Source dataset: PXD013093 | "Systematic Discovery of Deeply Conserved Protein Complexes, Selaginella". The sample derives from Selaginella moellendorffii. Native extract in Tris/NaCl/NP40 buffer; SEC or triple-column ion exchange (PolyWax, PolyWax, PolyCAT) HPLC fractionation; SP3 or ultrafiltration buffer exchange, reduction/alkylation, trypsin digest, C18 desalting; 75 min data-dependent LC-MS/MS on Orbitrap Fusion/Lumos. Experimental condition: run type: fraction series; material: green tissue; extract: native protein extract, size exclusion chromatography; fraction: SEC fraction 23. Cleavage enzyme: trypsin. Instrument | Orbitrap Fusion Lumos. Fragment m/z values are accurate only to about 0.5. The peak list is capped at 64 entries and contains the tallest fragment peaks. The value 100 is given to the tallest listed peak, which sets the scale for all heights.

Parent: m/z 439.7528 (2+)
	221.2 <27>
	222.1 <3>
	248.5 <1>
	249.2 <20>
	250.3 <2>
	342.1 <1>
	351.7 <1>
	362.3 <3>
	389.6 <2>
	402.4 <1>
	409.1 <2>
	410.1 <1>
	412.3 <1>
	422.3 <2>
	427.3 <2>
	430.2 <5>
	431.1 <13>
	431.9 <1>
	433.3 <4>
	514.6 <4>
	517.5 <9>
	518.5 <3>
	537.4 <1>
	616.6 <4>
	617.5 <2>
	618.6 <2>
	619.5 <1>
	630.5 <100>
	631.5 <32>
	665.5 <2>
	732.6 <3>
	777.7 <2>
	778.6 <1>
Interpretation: TFLDAAIK
Certainty: high
Other candidates: none in contention
Mods: none | Calculated monoisotopic mass: 877.4909 Da | Matched intensity: 83% | Measured neutral mass: 877.491 Da | Order not fixed by the main ion series: D4-I7
Peak assignments:
221.2: a2
249.2: b2
362.3: b3
389.6: y7²⁺
431.1: p-H2O²⁺
517.5: y5
518.5: y5 iso1
630.5: y6
631.5: y6 iso1
732.6: b7
777.7: y7
778.6: y7 iso1